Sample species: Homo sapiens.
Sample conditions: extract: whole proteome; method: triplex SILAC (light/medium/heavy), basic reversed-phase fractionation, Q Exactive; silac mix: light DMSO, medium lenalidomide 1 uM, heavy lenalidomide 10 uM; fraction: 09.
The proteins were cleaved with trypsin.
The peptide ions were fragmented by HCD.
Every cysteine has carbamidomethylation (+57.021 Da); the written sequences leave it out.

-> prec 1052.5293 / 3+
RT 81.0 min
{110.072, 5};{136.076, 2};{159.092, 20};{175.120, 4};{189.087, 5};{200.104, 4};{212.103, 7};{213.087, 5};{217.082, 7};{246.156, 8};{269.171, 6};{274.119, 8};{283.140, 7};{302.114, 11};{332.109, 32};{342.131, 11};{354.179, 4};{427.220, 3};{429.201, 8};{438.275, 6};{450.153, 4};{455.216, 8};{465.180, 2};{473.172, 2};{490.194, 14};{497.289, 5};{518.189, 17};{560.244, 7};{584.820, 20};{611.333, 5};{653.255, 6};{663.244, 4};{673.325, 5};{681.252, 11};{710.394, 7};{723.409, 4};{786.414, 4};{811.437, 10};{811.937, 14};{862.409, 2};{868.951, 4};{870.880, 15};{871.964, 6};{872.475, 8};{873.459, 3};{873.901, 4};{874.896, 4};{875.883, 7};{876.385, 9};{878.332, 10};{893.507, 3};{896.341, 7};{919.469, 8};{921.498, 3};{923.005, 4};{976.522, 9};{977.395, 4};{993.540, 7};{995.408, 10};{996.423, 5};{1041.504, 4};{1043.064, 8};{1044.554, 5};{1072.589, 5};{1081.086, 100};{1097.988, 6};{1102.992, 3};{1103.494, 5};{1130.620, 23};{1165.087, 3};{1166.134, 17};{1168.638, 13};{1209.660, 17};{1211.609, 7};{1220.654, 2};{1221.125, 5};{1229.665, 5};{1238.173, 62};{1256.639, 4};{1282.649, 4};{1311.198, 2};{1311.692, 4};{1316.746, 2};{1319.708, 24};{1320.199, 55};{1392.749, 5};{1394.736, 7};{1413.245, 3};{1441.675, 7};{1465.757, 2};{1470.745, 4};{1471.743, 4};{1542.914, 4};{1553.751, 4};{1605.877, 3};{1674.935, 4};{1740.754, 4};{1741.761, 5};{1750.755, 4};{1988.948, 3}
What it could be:
* SEDWYGSAVPLLTDRAPEPPTQVGTLEAR (confidence 99%)
Chemical formula: C139H215N37O47
Precursor error: +2.8 ppm
Backbone bonds with an ion: 16 of 28
Protein: Transmembrane protein C16orf54 (C16orf54, Q6UWD8)
Taxon: Homo sapiens
Matched peaks: 136.08: imm(Y); 159.09: imm(W); 175.12: y1; 189.09: a2; 217.08: b2; 246.16: y2; 274.12: DW-28 internal; 302.11: DW internal; 332.11: b3; 465.18: DWY internal; 490.19: a4; 518.19: b4; 584.82: y11^2+; 653.26: a5; 663.24: b5-18; 681.25: b5; 811.44: y15^2+; 811.94: y15^2+ isotope; 868.95: y16^2+; 878.33: b8-18; 896.34: b8; 919.47: y17^2+; 977.40: b9-18; 995.41: b9; 1072.59: y20-17^2+; 1081.09: y20^2+; 1130.62: y21^2+; 1166.13: y22^2+; 1168.64: y11; 1209.66: y23^2+; 1229.67: y24-17^2+; 1238.17: y24^2+; 1311.20: y25-17^2+; 1311.69: y25-17^2+ isotope; 1319.71: y25^2+; 1320.20: y25^2+ isotope; 1394.74: y13; 1465.76: y14